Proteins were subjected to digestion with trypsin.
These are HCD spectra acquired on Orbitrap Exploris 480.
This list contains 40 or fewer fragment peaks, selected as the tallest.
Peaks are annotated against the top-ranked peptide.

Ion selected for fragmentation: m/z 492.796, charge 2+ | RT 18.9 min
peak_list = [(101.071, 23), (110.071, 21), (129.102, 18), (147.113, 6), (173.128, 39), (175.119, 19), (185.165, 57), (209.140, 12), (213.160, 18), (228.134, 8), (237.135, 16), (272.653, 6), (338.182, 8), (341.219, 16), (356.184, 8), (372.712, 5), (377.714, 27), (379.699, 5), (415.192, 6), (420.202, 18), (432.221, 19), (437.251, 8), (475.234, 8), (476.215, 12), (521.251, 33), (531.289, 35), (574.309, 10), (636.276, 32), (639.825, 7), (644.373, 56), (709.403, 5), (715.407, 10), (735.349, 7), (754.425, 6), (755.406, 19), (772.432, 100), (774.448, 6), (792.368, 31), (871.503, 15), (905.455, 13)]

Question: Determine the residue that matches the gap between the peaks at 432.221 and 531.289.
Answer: That is a gap of 99.068, so it matches valine (V) (residue mass 99.068).

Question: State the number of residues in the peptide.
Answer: Its length is 8 residues.

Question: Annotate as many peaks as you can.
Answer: y1 175.12, y3 432.22, y4 531.29, y5 644.37, y6 772.43, y7 871.50, b2 213.16, b3 341.22, y3-NH3 415.19, y6-H2O 754.43, y6-NH3 755.41, y6-H2O(2+) 377.71, a2 185.17, VQ internal 228.13, imm(Q) 101.07

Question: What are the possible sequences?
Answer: IVQLVQER (0.99)
Apparently also in the isolation window: TVHVHLGVDTGMGR (3+, m/z 493.59): b3 338.18, y4 420.20, b4 437.25, y5 521.25, b5 574.31, y6 636.28, y7 735.35, y8 792.37, y9 905.46